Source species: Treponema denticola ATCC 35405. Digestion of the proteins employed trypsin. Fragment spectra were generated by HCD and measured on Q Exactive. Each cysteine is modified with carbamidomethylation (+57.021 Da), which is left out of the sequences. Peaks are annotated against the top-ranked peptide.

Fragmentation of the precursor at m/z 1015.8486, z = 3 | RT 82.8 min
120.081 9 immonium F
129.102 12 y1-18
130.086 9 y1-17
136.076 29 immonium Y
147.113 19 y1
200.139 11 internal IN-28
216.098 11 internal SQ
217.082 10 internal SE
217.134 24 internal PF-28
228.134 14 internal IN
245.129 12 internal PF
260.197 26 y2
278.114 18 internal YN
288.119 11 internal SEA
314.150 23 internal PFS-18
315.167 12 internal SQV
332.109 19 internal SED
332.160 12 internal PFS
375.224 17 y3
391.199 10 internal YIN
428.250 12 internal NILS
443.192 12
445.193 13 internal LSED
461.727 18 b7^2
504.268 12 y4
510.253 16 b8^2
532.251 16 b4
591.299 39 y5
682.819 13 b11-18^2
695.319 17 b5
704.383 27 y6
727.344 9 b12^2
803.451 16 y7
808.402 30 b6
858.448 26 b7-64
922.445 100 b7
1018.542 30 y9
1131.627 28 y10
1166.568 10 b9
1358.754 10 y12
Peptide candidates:
#1 M[+15.9949]RVEYINPFSEAAYNILSQVLSEDIK (prob. 0.99)
Mass error: +2.5 ppm; Bonds covered: 17 of 25; Species: Treponema denticola; Residues the ladder does not order: M1-E4, S10-A12, A13-Y14, N15-I16, S18-Q19